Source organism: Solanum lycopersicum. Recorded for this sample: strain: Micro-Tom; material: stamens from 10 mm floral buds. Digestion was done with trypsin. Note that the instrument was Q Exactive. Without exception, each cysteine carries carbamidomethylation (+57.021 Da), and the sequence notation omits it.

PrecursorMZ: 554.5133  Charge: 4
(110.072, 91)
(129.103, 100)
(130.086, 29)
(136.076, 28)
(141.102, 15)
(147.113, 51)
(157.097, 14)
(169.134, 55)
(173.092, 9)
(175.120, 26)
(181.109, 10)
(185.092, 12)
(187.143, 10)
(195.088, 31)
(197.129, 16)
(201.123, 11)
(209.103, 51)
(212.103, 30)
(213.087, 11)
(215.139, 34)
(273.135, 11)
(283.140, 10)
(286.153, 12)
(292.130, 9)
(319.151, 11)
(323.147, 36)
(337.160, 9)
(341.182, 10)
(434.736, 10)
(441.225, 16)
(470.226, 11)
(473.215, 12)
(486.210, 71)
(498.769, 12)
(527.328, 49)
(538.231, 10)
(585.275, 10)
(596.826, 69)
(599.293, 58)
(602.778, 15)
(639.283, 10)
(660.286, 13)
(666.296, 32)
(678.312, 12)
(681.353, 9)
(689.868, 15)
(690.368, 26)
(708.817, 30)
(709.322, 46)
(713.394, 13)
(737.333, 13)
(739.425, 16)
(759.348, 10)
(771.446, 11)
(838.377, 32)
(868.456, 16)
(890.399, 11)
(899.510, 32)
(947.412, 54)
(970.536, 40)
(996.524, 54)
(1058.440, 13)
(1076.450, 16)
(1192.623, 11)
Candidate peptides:
#1 GHQYIVTPDKEGPDCELEK: 99%
Modifications: only the fixed ones | Molecular formula: C95H147N25O34S | Theoretical neutral mass: 2214.0263 Da | Share of listed intensity explained: 45% | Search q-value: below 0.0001 | Protein: Formate dehydrogenase, mitochondrial (fdh, Q5NE18) | Species: Solanum lycopersicum | Neutral mass: 2214.024 Da | Residues the ladder does not order: G1-H2, P13-D14, C15-E18
Matched peaks: [(147.113, "y1"), (678.312, "y5"), (890.399, "y7"), (947.412, "y8"), (1076.450, "y9"), (602.778, "y10++"), (660.286, "y11++"), (708.817, "y12++"), (759.348, "y13++"), (195.088, "b2"), (323.147, "b3"), (486.210, "b4"), (599.293, "b5"), (129.103, "y1-H2O"), (130.086, "y1-NH3"), (1058.440, "y9-H2O"), (341.182, "internal PDK"), (470.226, "internal PDKE"), (110.072, "Imm-H"), (136.076, "Imm-Y"), (709.322, "y12++ isotope")]